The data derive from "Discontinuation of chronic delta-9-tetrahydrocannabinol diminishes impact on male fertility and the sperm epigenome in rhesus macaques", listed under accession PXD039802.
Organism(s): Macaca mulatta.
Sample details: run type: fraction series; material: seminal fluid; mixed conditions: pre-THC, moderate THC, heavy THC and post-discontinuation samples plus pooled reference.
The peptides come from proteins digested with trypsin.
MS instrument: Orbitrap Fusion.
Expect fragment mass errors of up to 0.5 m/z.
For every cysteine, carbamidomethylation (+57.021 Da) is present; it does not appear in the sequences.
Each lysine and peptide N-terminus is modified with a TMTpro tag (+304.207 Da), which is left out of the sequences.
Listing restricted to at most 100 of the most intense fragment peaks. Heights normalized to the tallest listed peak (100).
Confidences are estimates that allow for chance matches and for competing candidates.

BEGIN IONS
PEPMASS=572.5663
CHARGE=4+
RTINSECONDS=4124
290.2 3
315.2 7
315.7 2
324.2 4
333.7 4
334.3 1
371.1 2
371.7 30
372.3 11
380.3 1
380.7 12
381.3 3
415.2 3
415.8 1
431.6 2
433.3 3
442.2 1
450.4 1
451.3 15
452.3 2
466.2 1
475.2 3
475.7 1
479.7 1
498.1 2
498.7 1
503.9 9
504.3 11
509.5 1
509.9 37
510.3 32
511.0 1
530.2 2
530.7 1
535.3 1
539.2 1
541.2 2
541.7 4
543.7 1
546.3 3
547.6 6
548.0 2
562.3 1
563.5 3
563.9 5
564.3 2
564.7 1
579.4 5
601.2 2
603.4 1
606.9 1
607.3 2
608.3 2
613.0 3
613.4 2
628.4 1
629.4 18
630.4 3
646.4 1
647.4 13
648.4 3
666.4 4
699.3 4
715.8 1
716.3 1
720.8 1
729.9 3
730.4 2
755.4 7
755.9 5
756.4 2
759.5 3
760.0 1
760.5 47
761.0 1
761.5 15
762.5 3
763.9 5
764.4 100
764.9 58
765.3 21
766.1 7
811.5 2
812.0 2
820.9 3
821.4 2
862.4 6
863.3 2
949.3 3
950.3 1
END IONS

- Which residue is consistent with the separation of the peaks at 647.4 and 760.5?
  Observed 113.1, residue mass 113.1, matched to leucine or isoleucine (L/I).

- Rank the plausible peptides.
  QITIPSQEQEYSQK - confident

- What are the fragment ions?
  * 451.3 = y1
* 579.4 = y2
* 666.4 = y3
* 764.4 = y10^2
* 820.9 = y11^2
* 546.3 = b2
* 647.4 = b3
* 760.5 = b4
* 380.7 = b4^2
* 729.9 = b10^2
* 629.4 = b3-H2O
* 452.3 = y1+i

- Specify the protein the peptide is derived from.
  Semenogelin II (A0A5F8AN13), residues 443 to 456; number of other genes with the same peptide: 1.